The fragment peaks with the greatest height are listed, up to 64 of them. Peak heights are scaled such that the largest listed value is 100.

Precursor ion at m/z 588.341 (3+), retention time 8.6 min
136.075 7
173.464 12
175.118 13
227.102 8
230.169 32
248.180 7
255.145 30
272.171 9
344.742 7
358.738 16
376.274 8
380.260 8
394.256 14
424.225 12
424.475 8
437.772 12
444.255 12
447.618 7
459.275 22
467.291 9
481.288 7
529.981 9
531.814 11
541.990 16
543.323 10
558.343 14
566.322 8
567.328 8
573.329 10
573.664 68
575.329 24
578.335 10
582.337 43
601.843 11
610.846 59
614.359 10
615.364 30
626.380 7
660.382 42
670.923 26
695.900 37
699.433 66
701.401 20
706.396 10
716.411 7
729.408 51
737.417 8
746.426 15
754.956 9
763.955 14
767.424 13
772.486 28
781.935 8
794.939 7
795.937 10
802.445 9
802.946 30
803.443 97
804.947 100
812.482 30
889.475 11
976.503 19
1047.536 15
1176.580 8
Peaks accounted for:
175.118	y1 +R
272.171	y2 +P
444.255	y4 +AT
543.323	y5 +V
614.359	y6 +A
802.445	y8 +TS
889.475	y9 +S
976.503	y10 +S
1047.536	y11 +A
1176.580	y12 +E
358.738	b2²⁺ +(tmt)-K(tmt)E
394.256	b3²⁺ +A
437.772	b4²⁺ +S
481.288	b5²⁺ +S
531.814	b6²⁺ +T
575.329	b7²⁺ +S
610.846	b8²⁺ +A
660.382	b9²⁺ +V
695.900	b10²⁺ +A
746.426	b11²⁺ +T
255.145	y2-NH3
566.322	b7-H2O²⁺
601.843	b8-H2O²⁺
737.417	b11-H2O²⁺
582.337	prec-H2O³⁺
230.169	intact tag
Proposed peptide: (tmt)-K(tmt)EASSTSAVATPR, probability 0.99
Modifications: a TMT 6/10/11-plex tag on the N-terminus and a TMT 6/10/11-plex tag on K1 | Share of listed intensity explained: 37% | Bonds covered: 12 of 12 | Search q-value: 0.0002

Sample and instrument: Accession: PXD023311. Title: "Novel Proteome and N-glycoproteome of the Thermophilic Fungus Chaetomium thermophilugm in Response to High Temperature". The sample analysed here came from Thermochaetoides thermophila. Sample details: strain: CGMCC 3.17990; material: mycelium; medium: CCM medium; time: 3 days growth; temperature: 30, 50 and 55 °C mixed in one TMT set; fraction: 10. The digestion used trypsin. Data were collected with HCD fragmentation on Q Exactive Plus.